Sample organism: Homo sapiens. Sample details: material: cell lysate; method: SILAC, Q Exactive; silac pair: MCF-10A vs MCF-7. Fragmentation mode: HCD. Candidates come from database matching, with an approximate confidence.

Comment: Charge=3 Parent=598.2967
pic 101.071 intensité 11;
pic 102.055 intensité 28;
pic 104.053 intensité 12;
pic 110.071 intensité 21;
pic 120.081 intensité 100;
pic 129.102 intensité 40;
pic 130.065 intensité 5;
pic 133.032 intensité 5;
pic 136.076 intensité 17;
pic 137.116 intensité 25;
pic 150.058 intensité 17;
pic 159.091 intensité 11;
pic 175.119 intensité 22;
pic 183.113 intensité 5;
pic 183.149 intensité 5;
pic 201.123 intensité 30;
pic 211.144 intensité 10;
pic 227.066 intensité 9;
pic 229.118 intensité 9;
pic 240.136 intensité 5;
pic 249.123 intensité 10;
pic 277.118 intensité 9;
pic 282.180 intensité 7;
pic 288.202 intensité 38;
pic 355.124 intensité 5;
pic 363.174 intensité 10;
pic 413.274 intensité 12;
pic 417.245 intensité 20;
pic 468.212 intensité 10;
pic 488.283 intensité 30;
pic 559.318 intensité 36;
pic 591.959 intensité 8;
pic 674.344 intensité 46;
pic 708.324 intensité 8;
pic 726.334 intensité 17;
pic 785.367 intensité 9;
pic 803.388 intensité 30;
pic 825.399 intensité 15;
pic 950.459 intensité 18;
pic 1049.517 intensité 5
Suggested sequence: QDELKEVFEDAAEIR with an M+1 precursor
Posterior probability: 0.90
Mods: none
Formula: C77H122N20O29
Calculated mass: 1790.8687 Da
Matched intensity: 71%
Cleavages seen: 9 of 14
Source protein: Nucleolin (NCL, P19338)
Order not fixed by the main ion series: Q1-E6
Interpreted peaks: 101.07 is a1 | 102.06 is imm(E) | 120.08 is imm(F) | 175.12 is y1 | 201.12 is int EV-CO | 227.07 is b2-NH3 | 229.12 is int EV | 249.12 is int FE-CO | 277.12 is int FE | 288.20 is y2 | 355.12 is b3-H2O | 363.17 is b6-H2O++ | 417.25 is y3 | 468.21 is b4-H2O | 488.28 is y4 | 559.32 is y5 | 591.96 is prec-H2O+++ | 674.34 is y6 | 726.33 is b6-NH3 | 803.39 is y7 | 825.40 is b7-NH3 | 950.46 is y8 | 1049.52 is y9